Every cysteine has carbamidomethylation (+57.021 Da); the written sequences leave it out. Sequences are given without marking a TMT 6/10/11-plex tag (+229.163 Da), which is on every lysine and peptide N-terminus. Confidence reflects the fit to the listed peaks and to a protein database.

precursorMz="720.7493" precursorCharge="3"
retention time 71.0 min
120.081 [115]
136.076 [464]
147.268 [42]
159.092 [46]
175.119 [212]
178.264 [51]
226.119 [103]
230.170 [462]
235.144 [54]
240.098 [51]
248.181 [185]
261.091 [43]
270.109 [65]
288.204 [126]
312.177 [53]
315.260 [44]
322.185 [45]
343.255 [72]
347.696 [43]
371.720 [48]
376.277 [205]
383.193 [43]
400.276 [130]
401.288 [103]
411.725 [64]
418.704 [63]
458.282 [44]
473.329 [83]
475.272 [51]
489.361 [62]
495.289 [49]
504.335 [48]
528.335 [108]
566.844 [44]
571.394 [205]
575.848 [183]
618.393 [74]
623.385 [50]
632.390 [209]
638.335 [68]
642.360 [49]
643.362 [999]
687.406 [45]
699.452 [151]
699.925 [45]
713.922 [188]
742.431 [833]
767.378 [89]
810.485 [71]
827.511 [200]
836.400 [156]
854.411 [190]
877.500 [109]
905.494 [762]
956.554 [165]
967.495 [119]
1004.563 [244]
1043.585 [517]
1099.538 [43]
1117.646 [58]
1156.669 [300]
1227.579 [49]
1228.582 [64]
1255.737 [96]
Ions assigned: 175.119 y_1+ +R, 288.204 y_2+ +L, 401.288 y_3+ +L, 571.394 y_5+ +GL, 699.452 y_6+ +Q, 827.511 y_7+ +Q, 956.554 y_8+ +E, 1043.585 y_9+ +S, 1156.669 y_10+ +L, 1255.737 y_11+ +V, 400.276 b_2+ +GI, 528.335 b_3+ +Q, 643.362 b_4+ +D, 742.431 b_5+ +V, 905.494 b_6+ +Y, 1004.563 b_7+ +V, 1117.646 b_8+ +L, 810.485 y_7-NH3+, 877.500 a_6+, 136.076 immonium Y, 230.170 tag ion
Best candidate: GIQDVYVLSEQQGLLLR (almost certain, 99%)
Formula: C94[13C]4H163N24[15N]O29
Monoisotopic mass: 2159.2153 Da
Matched intensity: 65%
Bond coverage: 14 of 16
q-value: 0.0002

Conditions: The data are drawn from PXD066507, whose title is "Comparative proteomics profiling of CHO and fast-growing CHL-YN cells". The sample was sourced from Cricetulus griseus. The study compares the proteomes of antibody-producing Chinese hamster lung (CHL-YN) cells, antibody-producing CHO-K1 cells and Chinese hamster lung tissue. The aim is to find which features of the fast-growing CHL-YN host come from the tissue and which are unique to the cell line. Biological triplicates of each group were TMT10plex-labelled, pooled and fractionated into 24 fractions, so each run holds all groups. Conditions of this sample: tmt channels: CHO-K1-IgG cells, CHL-YN-IgG cells, lung tissue (triplicates); fraction: 12. Proteolytic enzyme: trypsin. Instrument and fragmentation method: Orbitrap Fusion Lumos, HCD.